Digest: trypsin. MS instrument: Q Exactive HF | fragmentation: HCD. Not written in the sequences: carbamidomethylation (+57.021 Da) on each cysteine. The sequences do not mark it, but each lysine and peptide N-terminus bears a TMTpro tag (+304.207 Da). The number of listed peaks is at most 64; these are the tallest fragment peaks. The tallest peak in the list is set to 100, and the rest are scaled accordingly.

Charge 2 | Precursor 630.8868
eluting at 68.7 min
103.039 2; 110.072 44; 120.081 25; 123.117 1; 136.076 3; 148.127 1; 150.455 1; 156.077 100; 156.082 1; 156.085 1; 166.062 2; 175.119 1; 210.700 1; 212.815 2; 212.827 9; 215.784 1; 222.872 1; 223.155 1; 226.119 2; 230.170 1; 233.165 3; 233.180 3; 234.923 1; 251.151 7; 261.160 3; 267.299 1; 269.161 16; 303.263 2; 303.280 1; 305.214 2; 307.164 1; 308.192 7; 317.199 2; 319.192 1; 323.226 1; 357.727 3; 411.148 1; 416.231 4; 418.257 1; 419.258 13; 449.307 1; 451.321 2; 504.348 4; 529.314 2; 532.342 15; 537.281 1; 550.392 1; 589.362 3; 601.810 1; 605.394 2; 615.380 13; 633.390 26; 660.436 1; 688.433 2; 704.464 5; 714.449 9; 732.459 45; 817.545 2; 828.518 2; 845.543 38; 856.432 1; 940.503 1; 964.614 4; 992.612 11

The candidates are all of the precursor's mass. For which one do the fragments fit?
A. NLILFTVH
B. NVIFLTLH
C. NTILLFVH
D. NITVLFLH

Answer D: NITVLFLH.

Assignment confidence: 0.99
Annotation:
110.072  immonium H
120.081  immonium F
156.077  y1
233.165  int LF-CO
251.151  y2-H2O
261.160  int LF
269.161  y2
305.214  intact tag
416.231  y3
419.258  b1
504.348  a2
529.314  y4
532.342  b2
605.394  a3
615.380  b3-H2O
633.390  b3
704.464  a4
714.449  b4-H2O
732.459  b4
817.545  a5
828.518  b5-NH3
845.543  b5
964.614  a6
992.612  b6